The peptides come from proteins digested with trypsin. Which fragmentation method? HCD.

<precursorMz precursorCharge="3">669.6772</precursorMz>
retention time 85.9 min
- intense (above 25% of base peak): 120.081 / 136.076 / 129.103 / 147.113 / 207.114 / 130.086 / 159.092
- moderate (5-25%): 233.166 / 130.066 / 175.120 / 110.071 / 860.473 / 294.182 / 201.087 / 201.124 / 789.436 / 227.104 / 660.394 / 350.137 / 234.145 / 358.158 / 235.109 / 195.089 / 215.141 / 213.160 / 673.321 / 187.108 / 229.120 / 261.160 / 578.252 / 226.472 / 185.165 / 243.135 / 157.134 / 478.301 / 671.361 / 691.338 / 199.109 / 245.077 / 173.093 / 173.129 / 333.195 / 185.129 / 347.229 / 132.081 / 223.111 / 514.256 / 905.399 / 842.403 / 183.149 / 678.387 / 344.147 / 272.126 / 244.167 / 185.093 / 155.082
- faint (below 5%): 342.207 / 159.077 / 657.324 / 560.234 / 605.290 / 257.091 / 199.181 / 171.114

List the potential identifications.
SFDIDLLEDVAEAELISK
How sure: almost certain, 99%

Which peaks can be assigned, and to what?
147.113: y1, 234.145: y2, 347.229: y3, 660.394: y6, 789.436: y7, 860.473: y8, 235.109: b2, 350.137: b3, 578.252: b5, 691.338: b6, 129.103: y1-H2O, 130.086: y1-NH3, 560.234: b5-H2O, 673.321: b6-H2O, 207.114: a2, 272.126: internal AEA, 344.147: internal DID, 120.081: Imm-F